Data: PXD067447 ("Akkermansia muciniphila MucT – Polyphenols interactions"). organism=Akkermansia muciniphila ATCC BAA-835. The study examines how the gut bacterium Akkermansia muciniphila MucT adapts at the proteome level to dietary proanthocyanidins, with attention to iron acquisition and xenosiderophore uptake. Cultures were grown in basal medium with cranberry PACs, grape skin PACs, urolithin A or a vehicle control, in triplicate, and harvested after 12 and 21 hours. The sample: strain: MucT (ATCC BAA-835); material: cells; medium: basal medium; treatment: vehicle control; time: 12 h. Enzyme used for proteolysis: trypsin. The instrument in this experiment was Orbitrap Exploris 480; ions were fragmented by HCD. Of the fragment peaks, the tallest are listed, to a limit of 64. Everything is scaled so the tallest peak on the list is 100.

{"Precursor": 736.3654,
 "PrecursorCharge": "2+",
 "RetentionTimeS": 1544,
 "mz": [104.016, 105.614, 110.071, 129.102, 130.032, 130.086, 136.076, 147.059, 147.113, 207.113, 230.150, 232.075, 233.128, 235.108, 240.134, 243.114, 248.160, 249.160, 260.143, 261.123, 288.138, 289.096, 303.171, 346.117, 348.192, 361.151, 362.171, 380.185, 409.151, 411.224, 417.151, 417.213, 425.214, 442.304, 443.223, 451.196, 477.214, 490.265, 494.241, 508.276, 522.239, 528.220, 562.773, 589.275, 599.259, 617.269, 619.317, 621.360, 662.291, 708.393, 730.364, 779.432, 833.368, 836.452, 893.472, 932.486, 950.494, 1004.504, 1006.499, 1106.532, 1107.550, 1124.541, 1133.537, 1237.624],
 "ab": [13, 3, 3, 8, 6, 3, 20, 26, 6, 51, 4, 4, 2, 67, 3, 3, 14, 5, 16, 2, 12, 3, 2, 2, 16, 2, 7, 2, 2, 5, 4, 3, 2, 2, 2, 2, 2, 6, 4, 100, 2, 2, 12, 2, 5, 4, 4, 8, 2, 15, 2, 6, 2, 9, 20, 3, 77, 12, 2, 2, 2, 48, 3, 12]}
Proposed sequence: AYLC[Propionamide]GGGASLPYTK
Chance of being right: 0.90
Molecular formula: C66H102N16O20S | Cleavages seen: 12 of 13 | Organism: Akkermansia muciniphila | Observed mass: 1470.716 Da | Residues the ladder does not order: A1-Y2
Fragment matches: 129.102 y1-H2O, 130.086 y1-NH3, 136.076 imm Y, 147.113 y1, 207.113 a2, 230.150 y2-H2O, 232.075 int. C[Propionamide]G, 233.128 int. PY-CO, 235.108 b2, 248.160 y2, 260.143 int. LC[Propionamide]-CO, 261.123 int. PY, 288.138 int. LC[Propionamide], 289.096 int. C[Propionamide]GG, 346.117 int. C[Propionamide]GGG, 348.192 b3, 362.171 int. PYT, 411.224 y3, 490.265 y4-H2O, 494.241 a4, 508.276 y4, 522.239 b4, 562.773 y11++, 619.317 y12++, 621.360 y5, 708.393 y6, 779.432 y7, 833.368 b9-H2O, 836.452 y8, 893.472 y9, 932.486 y10-H2O, 950.494 y10, 1106.532 y11-H2O, 1124.541 y11, 1237.624 y12